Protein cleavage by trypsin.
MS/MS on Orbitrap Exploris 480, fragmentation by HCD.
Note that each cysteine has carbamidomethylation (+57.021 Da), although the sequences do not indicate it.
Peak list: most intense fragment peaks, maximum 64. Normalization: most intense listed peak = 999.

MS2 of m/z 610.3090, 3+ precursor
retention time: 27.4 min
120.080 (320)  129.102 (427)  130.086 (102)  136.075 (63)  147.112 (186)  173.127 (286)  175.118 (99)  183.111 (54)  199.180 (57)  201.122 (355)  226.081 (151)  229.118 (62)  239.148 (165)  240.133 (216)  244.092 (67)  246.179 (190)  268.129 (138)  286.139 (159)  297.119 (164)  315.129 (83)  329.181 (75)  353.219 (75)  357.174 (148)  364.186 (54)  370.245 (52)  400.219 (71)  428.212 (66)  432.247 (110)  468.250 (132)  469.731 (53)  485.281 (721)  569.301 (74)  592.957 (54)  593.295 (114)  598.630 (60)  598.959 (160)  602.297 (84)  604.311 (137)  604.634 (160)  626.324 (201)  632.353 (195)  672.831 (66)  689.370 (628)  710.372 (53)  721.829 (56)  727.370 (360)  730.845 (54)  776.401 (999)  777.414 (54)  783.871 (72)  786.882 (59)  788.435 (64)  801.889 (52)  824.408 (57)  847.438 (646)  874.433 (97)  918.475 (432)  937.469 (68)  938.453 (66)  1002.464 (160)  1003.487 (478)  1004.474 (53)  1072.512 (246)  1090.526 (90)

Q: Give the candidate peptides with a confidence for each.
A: QKIDLENNFTGHGEVK (confidence 99%)

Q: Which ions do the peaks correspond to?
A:
* 147.112 = y1
* 246.179 = y2
* 432.247 = y4
* 569.301 = y5
* 626.324 = y6
* 727.370 = y7
* 364.186 = y7 2+
* 874.433 = y8
* 672.831 = y12 2+
* 786.882 = y14 2+
* 370.245 = b3
* 485.281 = b4
* 602.297 = b10 2+
* 129.102 = y1-H2O
* 130.086 = y1-NH3
* 721.829 = y13-NH3 2+
* 239.148 = b2-H2O
* 240.133 = b2-NH3
* 120.080 = b2-H2O 2+
* 353.219 = b3-NH3
* 468.250 = b4-NH3
* 710.372 = b6-NH3
* 824.408 = b7-NH3
* 937.469 = b8-H2O
* 938.453 = b8-NH3
* 469.731 = b8-NH3 2+
* 593.295 = b10-H2O 2+
* 783.871 = b14-NH3 2+
* 604.311 = precursor-H2O 3+
* 604.634 = precursor-NH3 3+
* 268.129 = int. GEV-H2O
* 286.139 = int. GEV
* 357.174 = int. LEN

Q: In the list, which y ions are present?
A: y1, y2, y4, y5, y6, y7, y8, y12 and y14.

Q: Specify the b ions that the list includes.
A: b3, b4 and b10.

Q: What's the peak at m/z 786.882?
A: It is y14 2+ at m/z 786.882: the last 14 residues (IDLENNFTGHGEVK), charge 2+.